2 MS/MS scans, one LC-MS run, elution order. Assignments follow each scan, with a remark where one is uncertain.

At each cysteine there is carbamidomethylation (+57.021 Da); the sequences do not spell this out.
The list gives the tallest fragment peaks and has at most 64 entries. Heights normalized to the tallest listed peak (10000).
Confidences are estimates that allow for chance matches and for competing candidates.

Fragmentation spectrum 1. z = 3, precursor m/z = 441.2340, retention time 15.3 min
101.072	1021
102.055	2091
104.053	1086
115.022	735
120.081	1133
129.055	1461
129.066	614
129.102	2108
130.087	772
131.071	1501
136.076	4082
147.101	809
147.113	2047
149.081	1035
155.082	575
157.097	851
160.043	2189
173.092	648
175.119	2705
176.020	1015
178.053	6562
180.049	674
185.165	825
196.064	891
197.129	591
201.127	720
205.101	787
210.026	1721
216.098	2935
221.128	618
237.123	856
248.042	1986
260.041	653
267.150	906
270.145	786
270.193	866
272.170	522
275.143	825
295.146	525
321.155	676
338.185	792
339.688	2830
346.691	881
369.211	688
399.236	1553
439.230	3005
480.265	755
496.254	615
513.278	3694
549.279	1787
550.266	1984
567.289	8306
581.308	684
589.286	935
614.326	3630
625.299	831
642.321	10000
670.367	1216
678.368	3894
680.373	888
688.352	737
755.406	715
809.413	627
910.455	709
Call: unidentified

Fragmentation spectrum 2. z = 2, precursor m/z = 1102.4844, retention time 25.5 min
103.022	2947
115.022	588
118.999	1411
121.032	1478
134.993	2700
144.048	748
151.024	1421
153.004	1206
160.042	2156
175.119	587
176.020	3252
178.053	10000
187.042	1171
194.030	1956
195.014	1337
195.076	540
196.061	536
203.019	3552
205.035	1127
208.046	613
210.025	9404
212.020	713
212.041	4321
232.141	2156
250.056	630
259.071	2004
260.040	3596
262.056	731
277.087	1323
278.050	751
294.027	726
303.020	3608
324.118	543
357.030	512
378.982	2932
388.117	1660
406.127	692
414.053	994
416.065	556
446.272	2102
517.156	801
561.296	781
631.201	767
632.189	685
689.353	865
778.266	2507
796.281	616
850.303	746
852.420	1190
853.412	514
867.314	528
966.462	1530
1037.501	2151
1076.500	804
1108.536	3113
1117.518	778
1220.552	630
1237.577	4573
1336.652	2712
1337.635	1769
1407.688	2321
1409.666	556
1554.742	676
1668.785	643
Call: no peptide assigned

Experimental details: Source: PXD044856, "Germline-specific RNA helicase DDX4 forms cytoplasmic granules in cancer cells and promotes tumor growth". The origin of the sample is Homo sapiens. Experimental condition: treatment: anti-DDX4 immunoprecipitation; extract: immunoprecipitate. Proteins were subjected to digestion with trypsin. Spectra were recorded on LTQ Orbitrap Elite using HCD fragmentation.